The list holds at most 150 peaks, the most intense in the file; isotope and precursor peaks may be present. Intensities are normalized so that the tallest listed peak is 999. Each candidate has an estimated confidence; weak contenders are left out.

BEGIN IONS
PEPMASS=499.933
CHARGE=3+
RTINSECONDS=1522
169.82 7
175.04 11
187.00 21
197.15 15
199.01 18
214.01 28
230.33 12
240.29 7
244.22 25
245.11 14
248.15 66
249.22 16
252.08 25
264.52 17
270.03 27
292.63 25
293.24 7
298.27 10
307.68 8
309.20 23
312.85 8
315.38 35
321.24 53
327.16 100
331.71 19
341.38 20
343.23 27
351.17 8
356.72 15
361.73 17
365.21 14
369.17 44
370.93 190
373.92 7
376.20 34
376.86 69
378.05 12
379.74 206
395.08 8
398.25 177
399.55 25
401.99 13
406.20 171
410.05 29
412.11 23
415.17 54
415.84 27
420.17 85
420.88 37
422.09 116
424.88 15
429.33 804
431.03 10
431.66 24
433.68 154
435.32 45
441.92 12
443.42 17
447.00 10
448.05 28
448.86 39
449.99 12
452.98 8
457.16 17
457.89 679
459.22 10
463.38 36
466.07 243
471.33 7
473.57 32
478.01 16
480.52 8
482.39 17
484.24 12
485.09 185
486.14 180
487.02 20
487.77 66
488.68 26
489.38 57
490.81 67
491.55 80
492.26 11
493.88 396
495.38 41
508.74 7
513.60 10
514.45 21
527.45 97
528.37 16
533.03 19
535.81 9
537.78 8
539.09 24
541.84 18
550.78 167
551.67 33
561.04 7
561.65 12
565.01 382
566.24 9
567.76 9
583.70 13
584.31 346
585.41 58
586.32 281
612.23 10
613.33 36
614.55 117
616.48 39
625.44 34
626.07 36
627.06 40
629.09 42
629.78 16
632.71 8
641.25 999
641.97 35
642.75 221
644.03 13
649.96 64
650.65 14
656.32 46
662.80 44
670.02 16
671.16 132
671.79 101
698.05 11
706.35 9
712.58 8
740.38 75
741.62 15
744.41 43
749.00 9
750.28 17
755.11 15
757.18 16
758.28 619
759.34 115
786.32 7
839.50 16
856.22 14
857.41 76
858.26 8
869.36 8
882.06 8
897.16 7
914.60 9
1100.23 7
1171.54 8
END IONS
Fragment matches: no assignments
Ranking: unassigned
Precursor neutral mass: 1496.777 Da

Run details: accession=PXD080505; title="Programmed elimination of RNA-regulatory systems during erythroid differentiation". The study's record names Homo sapiens and Mus musculus. Conditions of this sample: material: sorted blood reticulocytes; method: TMT multiplexed, SPS-MS3 with FAIMS; fraction: BPRP fraction 08. Proteins were cut into peptides with trypsin. Fragmentation was done with CID. Fragment m/z values are accurate only to about 0.5.